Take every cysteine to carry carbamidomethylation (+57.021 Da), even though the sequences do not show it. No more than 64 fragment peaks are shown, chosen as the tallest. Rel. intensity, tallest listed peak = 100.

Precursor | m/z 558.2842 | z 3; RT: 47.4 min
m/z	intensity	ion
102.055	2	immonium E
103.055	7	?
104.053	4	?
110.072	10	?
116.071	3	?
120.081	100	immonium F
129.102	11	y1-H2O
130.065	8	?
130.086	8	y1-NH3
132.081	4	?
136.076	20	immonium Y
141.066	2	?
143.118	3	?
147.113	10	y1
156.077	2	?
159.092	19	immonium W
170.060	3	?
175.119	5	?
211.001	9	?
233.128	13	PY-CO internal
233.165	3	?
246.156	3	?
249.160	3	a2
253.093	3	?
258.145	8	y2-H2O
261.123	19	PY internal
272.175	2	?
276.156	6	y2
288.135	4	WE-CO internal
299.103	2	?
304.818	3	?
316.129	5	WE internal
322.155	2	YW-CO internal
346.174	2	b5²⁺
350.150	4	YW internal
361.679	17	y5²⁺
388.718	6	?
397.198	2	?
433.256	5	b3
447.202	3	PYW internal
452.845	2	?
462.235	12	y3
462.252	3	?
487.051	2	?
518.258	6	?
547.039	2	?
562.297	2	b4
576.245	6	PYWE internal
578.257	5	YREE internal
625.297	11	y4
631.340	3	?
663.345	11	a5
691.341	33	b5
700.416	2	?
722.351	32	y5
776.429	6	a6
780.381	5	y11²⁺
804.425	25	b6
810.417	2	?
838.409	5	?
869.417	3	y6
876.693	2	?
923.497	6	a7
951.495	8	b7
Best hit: IYREELFPYWEK
Probability: 99%
Theoretical neutral mass: 1671.8297 Da
Explained intensity: 79%
Bond coverage: 10 of 11
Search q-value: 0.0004
Protein match: Probable dehydratase PflD (pflD, P32674)
Protein positions: 110-121
Protein's organism: Escherichia coli

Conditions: Origin (species): Escherichia coli. Sample conditions: strain: K-12 BW25113; material: cell lysate (soluble high molecular weight proteome); treatment: crosslinked with disuccinimidyl suberate; extract: SEC fractions pooled, SCX and hSAX fractionation; fraction: SCX 18, hSAX 10. The proteins underwent trypsin digestion. The measurements were made on Q Exactive.